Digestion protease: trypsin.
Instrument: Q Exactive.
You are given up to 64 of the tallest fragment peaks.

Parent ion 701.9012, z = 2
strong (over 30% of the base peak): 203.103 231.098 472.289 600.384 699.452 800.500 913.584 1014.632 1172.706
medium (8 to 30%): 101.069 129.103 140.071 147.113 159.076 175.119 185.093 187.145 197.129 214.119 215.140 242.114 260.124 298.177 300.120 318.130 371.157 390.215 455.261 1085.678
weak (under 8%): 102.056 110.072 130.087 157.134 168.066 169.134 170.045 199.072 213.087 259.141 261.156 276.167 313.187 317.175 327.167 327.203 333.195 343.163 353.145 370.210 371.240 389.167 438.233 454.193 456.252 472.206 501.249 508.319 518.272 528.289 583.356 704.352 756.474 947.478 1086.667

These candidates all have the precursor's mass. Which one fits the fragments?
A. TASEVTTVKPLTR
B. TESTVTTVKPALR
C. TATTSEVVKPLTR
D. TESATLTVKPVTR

TESATLTVKPVTR, candidate D. Matched b and y ions stand at 5 for A, 5 for B, 2 for C and 14 for D.

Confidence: 99%
Fragment annotation: y7 (800.500) | y4 (472.289) | y8 (913.584) | y9 (1014.632) | b2 (231.098) | y11 (1172.706) | a2 (203.103) | y5 (600.384) | y6 (699.452) | b3 (318.130) | b3-H2O (300.120) | y1 (175.119) | y10 (1085.678) | internal SAT-H2O (242.114) | b4-H2O (371.157) | internal SAT (260.124) | y4-NH3 (455.261) | internal TL (215.140) | internal TL-CO (187.145) | internal PVT (298.177) | internal SA (159.076) | internal PV (197.129) | b5-H2O (472.206) | y2-NH3 (259.141) | internal PV-CO (169.134) | b7 (704.352) | y5-NH3 (583.356) | imm. E (102.056) | b2-H2O (213.087) | y2 (276.167) | b4 (389.167)